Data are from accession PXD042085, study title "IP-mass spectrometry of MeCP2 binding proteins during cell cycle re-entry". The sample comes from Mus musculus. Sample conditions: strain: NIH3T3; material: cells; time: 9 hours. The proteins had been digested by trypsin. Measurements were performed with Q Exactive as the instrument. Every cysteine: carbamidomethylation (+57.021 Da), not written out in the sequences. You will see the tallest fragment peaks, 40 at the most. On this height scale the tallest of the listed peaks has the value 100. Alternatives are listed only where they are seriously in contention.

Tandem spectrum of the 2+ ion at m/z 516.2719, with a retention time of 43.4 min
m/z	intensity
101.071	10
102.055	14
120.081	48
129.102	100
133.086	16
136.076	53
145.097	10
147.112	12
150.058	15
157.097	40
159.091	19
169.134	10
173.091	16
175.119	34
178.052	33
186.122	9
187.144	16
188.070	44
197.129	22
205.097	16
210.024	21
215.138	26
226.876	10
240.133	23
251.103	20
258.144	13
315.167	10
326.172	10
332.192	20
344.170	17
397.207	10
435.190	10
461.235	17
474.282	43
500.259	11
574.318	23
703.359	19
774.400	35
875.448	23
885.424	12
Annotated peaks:
147.11,y1
332.19,y3
461.24,y4
574.32,y5
703.36,y6
774.40,y7
875.45,y8
157.10,b1
258.14,b2
885.42,b8
315.17,y3-NH3
240.13,b2-H2O
129.10,a1
102.06,imm E
Candidate: (+43.01)-LTAEIENAK
Estimated probability: 85%
Modified residues: carbamylation on the N-terminus
Theoretical neutral mass: 1030.5295 Da
Explained intensity: 40%
Backbone bonds with an ion: 7 of 8
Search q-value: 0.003
Observed mass: 1030.529 Da
Stretches of unproven order: N7-A8